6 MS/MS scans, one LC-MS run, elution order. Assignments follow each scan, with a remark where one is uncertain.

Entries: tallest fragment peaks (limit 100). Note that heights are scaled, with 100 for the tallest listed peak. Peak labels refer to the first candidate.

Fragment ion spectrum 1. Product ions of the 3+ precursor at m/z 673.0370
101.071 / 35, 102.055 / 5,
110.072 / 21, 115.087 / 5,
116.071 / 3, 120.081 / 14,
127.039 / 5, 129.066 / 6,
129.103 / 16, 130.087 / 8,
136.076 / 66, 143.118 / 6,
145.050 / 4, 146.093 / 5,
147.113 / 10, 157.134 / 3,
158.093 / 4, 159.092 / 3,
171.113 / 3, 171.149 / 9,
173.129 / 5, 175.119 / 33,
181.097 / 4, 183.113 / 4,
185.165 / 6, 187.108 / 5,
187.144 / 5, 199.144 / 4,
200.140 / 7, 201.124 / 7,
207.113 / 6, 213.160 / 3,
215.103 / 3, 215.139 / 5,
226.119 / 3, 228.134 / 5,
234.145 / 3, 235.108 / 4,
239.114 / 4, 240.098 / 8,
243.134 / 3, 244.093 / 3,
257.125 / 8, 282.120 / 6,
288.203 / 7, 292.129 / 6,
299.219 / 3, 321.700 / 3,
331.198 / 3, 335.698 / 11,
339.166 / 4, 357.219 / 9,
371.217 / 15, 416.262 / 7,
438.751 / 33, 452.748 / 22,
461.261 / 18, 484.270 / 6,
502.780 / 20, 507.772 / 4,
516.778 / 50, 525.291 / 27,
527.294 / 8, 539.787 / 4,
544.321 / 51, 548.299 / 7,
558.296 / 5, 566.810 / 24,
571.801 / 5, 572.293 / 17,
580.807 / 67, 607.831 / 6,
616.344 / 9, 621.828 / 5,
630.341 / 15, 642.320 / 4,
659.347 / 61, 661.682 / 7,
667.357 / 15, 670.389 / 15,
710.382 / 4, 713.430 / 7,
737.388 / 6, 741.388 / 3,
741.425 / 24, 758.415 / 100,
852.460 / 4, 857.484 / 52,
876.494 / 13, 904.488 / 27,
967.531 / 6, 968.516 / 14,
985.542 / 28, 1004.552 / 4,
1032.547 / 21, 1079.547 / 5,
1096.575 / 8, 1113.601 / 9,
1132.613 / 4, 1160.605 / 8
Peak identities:
y1 175.12
y2 288.20
y3 416.26
y4 544.32
y5 659.35
y6 758.42
y7 857.48
y8 985.54
y9 1113.60
b2 299.22
b5 670.39
b5^2+ 335.70
b6 741.43
b6^2+ 371.22
b7 904.49
b7^2+ 452.75
b8 1032.55
b8^2+ 516.78
b9 1160.61
b9^2+ 580.81
b10^2+ 630.34
b12^2+ 737.39
y1-NH3 158.09
y4-NH3 527.29
y5-NH3 642.32
y6-NH3 741.39
y8-H2O 967.53
y8-NH3 968.52
y8-H2O^2+ 484.27
y9-NH3 1096.58
y9-H2O^2+ 548.30
b8-H2O^2+ 507.77
b9-H2O^2+ 571.80
b9-NH3^2+ 572.29
b10-NH3^2+ 621.83
a6 713.43
a7 876.49
a8 1004.55
a9 1132.61
parent-NH3^3+ 667.36
int VV-CO 171.15
int VD-CO 187.11
int VV 199.14
int QV-CO 200.14
int AY-CO 207.11
int VD 215.10
int EL-CO 215.14
int QV 228.13
int AY 235.11
int EL 243.13
int DQ 244.09
int QQ 257.13
int YQ 292.13
imm Q 101.07
imm E 102.06
imm Y 136.08
Proposed sequence: K(+14.02)RELEAYQQVVDQQLR
Confidence: moderate
Other possibilities: KR(+14.02)ELEAYQQVVDQQLR - very weak
Too few site-determining ions to place the modification firmly.

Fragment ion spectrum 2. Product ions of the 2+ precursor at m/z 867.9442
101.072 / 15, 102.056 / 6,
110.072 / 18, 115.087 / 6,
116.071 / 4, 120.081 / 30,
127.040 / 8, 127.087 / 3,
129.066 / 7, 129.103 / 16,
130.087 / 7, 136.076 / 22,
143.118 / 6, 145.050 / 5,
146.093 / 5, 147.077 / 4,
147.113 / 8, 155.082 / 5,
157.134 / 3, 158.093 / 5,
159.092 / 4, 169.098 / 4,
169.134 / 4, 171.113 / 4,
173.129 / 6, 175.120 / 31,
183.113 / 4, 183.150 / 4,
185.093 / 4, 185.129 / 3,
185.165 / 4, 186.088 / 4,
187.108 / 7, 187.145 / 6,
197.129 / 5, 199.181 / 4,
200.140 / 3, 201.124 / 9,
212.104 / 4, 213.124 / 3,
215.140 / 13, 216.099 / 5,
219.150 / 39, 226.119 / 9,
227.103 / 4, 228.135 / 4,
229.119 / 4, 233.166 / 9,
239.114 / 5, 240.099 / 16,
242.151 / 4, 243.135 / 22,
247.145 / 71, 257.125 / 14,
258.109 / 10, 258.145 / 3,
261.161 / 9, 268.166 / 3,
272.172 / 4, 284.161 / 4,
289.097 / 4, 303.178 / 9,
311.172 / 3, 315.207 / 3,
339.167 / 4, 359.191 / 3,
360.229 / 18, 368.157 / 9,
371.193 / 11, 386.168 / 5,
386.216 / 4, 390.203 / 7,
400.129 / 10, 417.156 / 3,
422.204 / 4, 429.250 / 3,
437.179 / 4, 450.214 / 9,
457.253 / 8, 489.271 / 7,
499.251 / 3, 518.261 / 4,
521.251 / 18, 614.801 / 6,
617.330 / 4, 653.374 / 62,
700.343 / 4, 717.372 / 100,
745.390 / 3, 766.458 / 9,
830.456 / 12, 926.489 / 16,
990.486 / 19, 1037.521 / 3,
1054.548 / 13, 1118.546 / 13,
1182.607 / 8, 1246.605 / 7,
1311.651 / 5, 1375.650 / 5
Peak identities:
y1 175.12
y2 303.18
y3 450.21
y4 521.25
y6 717.37
y7 830.46
y8 990.49
y9 1118.55
y10 1246.61
y11 1375.65
b2 247.15
b3 360.23
b4 489.27
b5 617.33
b6 745.39
y1-NH3 158.09
y3-CH4SO 386.22
y4-CH4SO 457.25
y6-CH4SO 653.37
y6-NH3 700.34
y7-CH4SO 766.46
y8-CH4SO 926.49
y9-CH4SO 1054.55
y10-CH4SO 1182.61
y11-CH4SO 1311.65
a2 219.15
int VA-CO 143.12
int PV-CO 169.13
int VA 171.11
int PV 197.13
int LQ(+0.98)-CO 215.14
int FL-CO 233.17
int LQ(+0.98) 243.14
int QQ 257.13
int Q(+0.98)Q 258.11
int FL 261.16
int PVA 268.17
int QC(+57.02) 289.10
int LQ(+0.98)Q 371.19
int Q(+0.98)QQ 386.17
int FLQ(+0.98) 390.20
int QQC(+57.02) 417.16
int LQ(+0.98)QQ 499.25
int FLQ(+0.98)Q 518.26
imm Q 101.07
imm F 120.08
Proposed sequence: VFLQ(+0.98)QQC(+57.02)IPVAM(+15.99)QR
Confidence: very strong
Chemical formula: C75H123N21O22S2

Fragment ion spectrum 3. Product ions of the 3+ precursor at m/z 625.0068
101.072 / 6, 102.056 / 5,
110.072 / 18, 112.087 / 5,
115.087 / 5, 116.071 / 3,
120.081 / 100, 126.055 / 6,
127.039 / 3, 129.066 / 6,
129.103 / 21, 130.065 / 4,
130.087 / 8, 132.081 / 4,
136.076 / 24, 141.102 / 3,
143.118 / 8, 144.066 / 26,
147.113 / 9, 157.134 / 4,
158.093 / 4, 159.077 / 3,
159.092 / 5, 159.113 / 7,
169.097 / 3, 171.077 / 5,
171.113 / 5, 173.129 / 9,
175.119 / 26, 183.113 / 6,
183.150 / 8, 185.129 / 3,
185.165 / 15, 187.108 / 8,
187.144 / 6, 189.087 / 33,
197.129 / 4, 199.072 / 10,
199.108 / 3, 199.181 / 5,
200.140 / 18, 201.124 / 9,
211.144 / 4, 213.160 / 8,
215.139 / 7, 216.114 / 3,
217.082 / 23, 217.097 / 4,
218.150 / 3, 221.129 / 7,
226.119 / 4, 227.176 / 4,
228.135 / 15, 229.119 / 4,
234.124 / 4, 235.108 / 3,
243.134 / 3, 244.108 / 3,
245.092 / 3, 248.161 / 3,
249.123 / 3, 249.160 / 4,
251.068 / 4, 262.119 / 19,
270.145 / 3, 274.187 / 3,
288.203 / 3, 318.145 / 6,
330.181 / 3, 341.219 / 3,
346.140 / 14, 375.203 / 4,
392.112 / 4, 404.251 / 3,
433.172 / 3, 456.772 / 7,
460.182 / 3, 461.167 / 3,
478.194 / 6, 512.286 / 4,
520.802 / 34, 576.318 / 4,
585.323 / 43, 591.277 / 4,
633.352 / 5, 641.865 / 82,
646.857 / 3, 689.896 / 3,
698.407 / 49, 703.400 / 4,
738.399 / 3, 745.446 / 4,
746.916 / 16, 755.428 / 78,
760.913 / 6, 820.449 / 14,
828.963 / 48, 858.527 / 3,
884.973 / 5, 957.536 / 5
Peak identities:
y1 175.12
y7^2+ 456.77
y8^2+ 520.80
y9^2+ 585.32
y10^2+ 641.87
y11^2+ 698.41
y12^2+ 755.43
y13^2+ 828.96
b2 217.08
b4 478.19
b5 591.28
y1-NH3 158.09
y8-NH3^2+ 512.29
y9-H2O^2+ 576.32
y10-NH3^2+ 633.35
y11-NH3^2+ 689.90
y12-NH3^2+ 746.92
y13-NH3^2+ 820.45
b2-H2O 199.07
b3-H2O 346.14
b4-H2O 460.18
b4-NH3 461.17
a2 189.09
int IA-CO 157.13
int IA 185.13
int LL-CO 199.18
int NL-CO 200.14
int LE-CO 215.14
int TF-CO 221.13
int LL 227.18
int NL 228.14
int FN-CO 234.12
int LE 243.13
int TF 249.12
int FN 262.12
int NLL 341.22
int FNL 375.20
imm Q 101.07
imm E 102.06
imm R-NH3 112.09
imm F 120.08
Proposed sequence: DTFNLLEQRPK(+58.01)IANR
Confidence: moderate

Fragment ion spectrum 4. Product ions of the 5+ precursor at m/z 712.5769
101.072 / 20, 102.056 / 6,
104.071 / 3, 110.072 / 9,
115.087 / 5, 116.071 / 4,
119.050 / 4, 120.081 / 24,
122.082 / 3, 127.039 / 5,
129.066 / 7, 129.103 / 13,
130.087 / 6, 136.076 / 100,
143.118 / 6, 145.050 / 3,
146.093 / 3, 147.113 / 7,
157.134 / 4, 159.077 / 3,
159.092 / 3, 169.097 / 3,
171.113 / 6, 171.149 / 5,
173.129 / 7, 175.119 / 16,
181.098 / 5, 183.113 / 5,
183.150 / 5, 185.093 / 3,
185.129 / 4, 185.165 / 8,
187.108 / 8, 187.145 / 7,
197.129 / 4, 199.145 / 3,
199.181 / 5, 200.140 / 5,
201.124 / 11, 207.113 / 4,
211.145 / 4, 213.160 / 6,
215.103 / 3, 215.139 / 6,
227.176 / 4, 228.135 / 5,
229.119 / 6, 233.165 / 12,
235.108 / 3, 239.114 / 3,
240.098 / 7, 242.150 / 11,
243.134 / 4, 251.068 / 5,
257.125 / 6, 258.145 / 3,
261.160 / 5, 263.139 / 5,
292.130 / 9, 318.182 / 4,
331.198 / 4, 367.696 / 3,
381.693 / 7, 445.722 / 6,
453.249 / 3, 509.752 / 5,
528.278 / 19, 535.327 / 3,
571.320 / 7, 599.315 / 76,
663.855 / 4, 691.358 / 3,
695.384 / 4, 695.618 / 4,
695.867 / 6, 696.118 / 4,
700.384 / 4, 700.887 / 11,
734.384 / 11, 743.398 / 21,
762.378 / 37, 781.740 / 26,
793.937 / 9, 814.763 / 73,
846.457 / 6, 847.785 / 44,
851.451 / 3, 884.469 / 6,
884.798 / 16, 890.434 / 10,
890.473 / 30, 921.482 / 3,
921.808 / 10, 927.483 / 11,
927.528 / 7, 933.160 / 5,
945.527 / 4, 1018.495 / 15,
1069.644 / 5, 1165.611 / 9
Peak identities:
y1 175.12
y9 927.53
y13^2+ 700.89
y15^2+ 793.94
y16^2+ 851.45
y19^3+ 700.38
y20^3+ 743.40
y21^3+ 781.74
y22^3+ 814.76
y23^3+ 847.79
y24^3+ 890.47
y25^3+ 933.16
b4 528.28
b5 599.32
b6 762.38
b6^2+ 381.69
b7 890.43
b7^2+ 445.72
b8 1018.50
b8^2+ 509.75
b17^3+ 691.36
y4-NH3^2+ 207.11
a5 571.32
a6 734.38
int GT 159.08
int VS-H2O 169.10
int VV-CO 171.15
int TV-CO 173.13
int TV-H2O 183.11
int PI-CO 183.15
int SP 185.09
int VS 187.11
int IT-CO 187.15
int IT-H2O 197.13
int VV 199.15
int QV-CO 200.14
int TV 201.12
int PI 211.15
int VD 215.10
int IT 215.14
int QV 228.14
int AY 235.11
int QL 242.15
int EL 243.13
int QQ 257.13
int YQ 292.13
imm Q 101.07
imm E 102.06
imm Y 136.08
Proposed sequence: RELEAYQQVVDQ(+0.98)QLRDVSPGYRPITVSPGTR
Confidence: very weak
Other possibilities: RELEAYQQVVDQQ(+0.98)LRDVSPGYRPITVSPGTR - very weak; RELEAYQQVVDQQLRDVSPGYRPITVSPGTR at M+1 - very weak

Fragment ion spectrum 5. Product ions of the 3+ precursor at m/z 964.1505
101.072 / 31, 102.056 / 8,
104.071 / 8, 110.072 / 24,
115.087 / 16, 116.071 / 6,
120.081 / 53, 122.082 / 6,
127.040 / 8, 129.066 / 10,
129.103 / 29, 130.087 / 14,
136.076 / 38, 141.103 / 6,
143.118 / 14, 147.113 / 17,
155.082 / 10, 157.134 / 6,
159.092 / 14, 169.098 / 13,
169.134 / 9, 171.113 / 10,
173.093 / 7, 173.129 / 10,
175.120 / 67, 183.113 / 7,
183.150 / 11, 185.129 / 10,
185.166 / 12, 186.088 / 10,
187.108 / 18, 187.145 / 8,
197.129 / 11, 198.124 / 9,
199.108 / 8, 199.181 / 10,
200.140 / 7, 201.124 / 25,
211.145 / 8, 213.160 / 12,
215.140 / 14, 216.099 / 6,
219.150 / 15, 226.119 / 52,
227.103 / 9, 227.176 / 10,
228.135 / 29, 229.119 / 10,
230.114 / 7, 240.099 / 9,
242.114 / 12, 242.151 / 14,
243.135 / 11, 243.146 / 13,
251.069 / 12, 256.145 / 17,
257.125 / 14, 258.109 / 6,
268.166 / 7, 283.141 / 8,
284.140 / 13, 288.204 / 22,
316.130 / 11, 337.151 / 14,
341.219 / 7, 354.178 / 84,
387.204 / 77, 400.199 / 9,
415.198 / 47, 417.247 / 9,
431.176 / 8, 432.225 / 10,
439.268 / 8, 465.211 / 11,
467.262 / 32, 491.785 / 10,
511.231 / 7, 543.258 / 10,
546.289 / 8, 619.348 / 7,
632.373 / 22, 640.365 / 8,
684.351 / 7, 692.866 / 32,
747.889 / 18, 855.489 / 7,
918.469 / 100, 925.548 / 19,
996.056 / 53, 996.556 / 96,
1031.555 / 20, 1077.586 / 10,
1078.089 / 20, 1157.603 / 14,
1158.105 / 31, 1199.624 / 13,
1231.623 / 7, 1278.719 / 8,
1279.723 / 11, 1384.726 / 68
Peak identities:
y1 175.12
y2 288.20
y8^2+ 491.79
y11^2+ 632.37
y18^2+ 996.06
y19^2+ 1077.59
y20^2+ 1157.60
b3 242.11
b5-CH4SO 511.23
imm Q 101.07
imm F 120.08
imm Y 136.08
imm W 159.09
y18^2+ isotope 996.56
y19^2+ isotope 1078.09
y20^2+ isotope 1158.11
Proposed sequence: SGPWM(+15.99)C(+57.02)YPGQAFQVPALPAC(+57.02)RPLLR at M+2
Confidence: moderate
Other possibilities: SGP(+15.99)WMC(+57.02)YPGQAFQVPALPAC(+57.02)RPLLR at M+2 - very weak
Too few site-determining ions to place the modification firmly.

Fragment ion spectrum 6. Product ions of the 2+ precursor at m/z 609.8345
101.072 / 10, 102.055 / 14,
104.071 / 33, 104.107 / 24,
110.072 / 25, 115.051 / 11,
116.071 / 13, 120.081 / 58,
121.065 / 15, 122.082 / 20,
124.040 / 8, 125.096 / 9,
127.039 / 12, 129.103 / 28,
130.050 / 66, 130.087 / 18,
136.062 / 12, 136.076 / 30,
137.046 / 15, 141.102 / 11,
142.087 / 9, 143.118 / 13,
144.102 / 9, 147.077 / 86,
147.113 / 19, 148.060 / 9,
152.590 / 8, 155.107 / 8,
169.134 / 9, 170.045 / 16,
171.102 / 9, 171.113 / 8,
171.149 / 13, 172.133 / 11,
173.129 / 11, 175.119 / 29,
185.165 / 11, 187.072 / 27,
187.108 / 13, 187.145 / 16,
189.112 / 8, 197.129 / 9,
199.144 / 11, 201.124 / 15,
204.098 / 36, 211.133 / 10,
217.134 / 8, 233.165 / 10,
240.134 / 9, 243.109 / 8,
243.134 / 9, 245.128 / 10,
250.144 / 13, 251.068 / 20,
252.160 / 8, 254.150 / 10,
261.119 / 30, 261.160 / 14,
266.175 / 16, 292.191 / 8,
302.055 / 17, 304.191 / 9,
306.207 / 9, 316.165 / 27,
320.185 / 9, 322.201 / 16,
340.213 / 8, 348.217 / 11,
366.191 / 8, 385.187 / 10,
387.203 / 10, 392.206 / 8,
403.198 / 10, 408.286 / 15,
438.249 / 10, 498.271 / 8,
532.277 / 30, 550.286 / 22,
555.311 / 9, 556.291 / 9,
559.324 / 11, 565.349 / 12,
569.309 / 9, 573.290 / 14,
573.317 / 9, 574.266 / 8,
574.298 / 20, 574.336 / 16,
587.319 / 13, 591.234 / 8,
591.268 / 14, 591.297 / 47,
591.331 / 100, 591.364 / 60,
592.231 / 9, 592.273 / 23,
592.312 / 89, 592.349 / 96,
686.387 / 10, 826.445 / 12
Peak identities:
y1 147.08
y2 204.10
y3 261.12
y6 532.28
b3 316.17
b4 387.20
b6 587.32
b7 686.39
y1-NH3 130.05
y2-NH3 187.07
y3-H2O 243.11
b6-H2O 569.31
b9-H2O 826.45
a2 141.10
a6 559.32
int PFAS 403.20
imm Q 101.07
imm F 120.08
Proposed sequence: APFASIVASIGGQ at M+1
Confidence: very strong
Chemical formula: C55H88N14O17

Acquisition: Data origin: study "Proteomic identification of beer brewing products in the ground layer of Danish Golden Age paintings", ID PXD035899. Sample conditions: material: painting ground layer (canvas). Protease: trypsin. These are HCD spectra acquired on Q Exactive HF.